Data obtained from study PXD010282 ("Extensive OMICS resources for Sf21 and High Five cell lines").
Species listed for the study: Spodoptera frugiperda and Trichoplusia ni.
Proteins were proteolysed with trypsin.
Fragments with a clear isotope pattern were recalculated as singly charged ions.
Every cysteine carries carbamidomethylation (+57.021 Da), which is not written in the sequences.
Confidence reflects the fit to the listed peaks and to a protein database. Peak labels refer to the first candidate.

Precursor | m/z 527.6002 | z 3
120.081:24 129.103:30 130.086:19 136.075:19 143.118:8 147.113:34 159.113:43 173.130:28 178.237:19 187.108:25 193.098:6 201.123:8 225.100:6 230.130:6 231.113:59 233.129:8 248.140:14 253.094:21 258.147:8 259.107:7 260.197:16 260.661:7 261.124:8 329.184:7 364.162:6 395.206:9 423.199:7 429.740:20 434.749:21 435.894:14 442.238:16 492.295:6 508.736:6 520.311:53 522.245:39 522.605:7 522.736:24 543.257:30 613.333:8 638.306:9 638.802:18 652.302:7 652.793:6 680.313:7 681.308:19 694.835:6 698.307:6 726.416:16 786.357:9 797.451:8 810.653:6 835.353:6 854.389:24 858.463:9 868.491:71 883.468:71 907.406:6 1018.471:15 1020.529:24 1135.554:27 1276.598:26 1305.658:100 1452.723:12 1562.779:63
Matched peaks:
m/z 147.113: y1 +K
m/z 260.197: y2 +I
m/z 520.311: y4 +PY
m/z 260.661: y4^2
m/z 883.468: y7 +PEH
m/z 442.238: y7^2
m/z 1020.529: y8 +H
m/z 1135.554: y9 +D
m/z 1305.658: y11 +GI
m/z 435.894: y11^3
m/z 1452.723: y12 +F
m/z 129.103: y1-18
m/z 130.086: y1-17
m/z 259.107: b2-17
m/z 543.257: b5-18
m/z 680.313: b6-18
m/z 522.736: b9-17^2
m/z 652.302: b11-18^2
m/z 652.793: b11-17^2
m/z 248.140: a2
m/z 225.100: internal DH-28
m/z 233.129: internal PY-28
m/z 253.094: internal DH
m/z 261.124: internal PY
m/z 364.162: internal HPE
m/z 423.199: internal GIDH
m/z 120.081: immonium F
m/z 136.075: immonium Y
Candidate: QFGIDHPEHPYIK (0.99)
Modifications: none | Intensity explained: 49% | Bonds covered: 8 of 12 | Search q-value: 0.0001 | Observed mass: 1579.779 Da